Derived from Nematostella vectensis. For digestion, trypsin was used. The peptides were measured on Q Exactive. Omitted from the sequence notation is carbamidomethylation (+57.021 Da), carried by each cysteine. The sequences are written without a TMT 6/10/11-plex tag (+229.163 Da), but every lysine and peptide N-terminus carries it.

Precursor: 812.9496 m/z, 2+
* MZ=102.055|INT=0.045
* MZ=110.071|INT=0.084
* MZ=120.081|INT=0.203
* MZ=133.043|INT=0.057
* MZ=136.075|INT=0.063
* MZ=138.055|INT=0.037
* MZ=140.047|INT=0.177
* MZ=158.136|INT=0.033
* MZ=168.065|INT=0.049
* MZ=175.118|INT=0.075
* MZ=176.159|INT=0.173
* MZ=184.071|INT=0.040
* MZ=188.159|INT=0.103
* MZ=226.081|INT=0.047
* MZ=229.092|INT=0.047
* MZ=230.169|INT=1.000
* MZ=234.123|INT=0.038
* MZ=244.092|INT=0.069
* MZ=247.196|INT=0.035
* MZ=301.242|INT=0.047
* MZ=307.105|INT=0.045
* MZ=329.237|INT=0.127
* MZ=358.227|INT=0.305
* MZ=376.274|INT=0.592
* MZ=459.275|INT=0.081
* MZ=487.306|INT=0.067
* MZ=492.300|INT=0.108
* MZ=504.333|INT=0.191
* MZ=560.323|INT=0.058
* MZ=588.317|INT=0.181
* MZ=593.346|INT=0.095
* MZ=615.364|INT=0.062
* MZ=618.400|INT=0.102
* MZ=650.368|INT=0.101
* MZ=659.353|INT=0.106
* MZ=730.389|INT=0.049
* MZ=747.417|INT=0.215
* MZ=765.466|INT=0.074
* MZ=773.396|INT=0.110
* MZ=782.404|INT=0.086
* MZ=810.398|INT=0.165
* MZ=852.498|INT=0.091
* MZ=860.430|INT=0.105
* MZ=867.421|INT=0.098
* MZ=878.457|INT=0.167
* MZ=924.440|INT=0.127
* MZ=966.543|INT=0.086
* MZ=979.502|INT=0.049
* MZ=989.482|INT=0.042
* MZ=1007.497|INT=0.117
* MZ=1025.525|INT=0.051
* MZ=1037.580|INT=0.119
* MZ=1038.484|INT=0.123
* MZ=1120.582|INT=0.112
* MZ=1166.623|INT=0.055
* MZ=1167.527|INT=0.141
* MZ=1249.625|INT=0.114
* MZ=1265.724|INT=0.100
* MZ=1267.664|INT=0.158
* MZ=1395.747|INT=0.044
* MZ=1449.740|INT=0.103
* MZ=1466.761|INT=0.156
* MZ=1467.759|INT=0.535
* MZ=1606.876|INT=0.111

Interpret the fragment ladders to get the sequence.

Given a precursor m/z of 812.9496 and a charge of 2+, the neutral mass equals 1623.885 Da.

The y-ion series, read from the C-terminus, with a start of 19.018 (water plus a proton):
y1 376.274: +357.256 = K(+229.16)
y3 618.400: +242.126 = a gap that could be E + L/I
y4 765.466: +147.066 = F
y5 852.498: +87.032 = S
y6 966.543: +114.045 = N
y7 1037.580: +71.037 = A
y8 1166.623: +129.043 = E
y9 1267.664: +101.041 = T
Delta mass, final y ion to intact peptide (MH+): 357.23 = Q with the terminal +229.16

Reading from the N-terminal end, the b series starts at a proton (1.007):
b1 358.227: +357.220 = Q with the terminal +229.16
b2 459.275: +101.048 = T
b3 588.317: +129.042 = E
b4 659.353: +71.036 = A
b5 773.396: +114.043 = N
b6 860.430: +87.034 = S
b7 1007.497: +147.067 = F
b8 1120.582: +113.085 = L/I
b9 1249.625: +129.043 = E
Remaining mass between the last b ion and MH+ - H2O: 357.26 = K(+229.16)

Match = QTEANSFLEK, mass (calc.) = 1623.887 Da. The ladders do not distinguish L from I.

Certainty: very high
Assigned peaks: {"immonium E": 102.055, "immonium F": 120.081, "intact tag": 230.169, "b1": 358.227, "y1": 376.274, "b2": 459.275, "y2-H2O": 487.306, "a3": 560.323, "b3": 588.317, "y3": 618.400, "b4": 659.353, "y4": 765.466, "b5": 773.396, "y5": 852.498, "b6": 860.430, "y6": 966.543, "a7": 979.502, "b7-H2O": 989.482, "b7": 1007.497, "y7": 1037.580, "b8": 1120.582, "y8": 1166.623, "b9": 1249.625, "y9": 1267.664}